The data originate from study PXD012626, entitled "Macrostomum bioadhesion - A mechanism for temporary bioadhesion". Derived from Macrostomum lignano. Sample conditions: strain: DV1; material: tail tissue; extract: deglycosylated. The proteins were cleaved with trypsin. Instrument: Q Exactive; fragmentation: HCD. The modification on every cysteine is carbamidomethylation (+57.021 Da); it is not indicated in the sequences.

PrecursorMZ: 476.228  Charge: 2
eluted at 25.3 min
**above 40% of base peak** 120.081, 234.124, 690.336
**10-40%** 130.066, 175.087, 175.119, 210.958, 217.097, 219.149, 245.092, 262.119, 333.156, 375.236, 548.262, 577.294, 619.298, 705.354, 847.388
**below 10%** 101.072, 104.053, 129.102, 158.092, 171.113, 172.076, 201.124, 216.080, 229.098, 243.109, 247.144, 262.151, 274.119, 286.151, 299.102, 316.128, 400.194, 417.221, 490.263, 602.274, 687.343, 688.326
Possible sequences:
1) NFAAMNQR | 98%
Chemical formula: C39H62N14O12S
Calculated mass: 950.4392 Da
Share of listed intensity explained: 64%
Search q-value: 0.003
Measured neutral mass: 950.441 Da
Order not shown by the fragments: N1-F2, N6-Q7
Annotation: imm Q at 101.07; imm M at 104.05; imm F at 120.08; y1-NH3+ at 158.09; y1+ at 175.12; a2+ at 234.12; internal NQ at 243.11; b2-NH3+ at 245.09; b2+ at 262.12; y2-NH3+ at 286.15; b3-NH3+ at 316.13; b3+ at 333.16; y3-NH3+ at 400.19; y3+ at 417.22; y4+ at 548.26; y5-NH3+ at 602.27; y5+ at 619.30; y6+ at 690.34
Probably mixed in: FVQSDLSR/2 at m/z 476.25, with b2+ at 247.14; y2+ at 262.15; y3+ at 375.24; y4+ at 490.26; y5+ at 577.29; y6+ at 705.35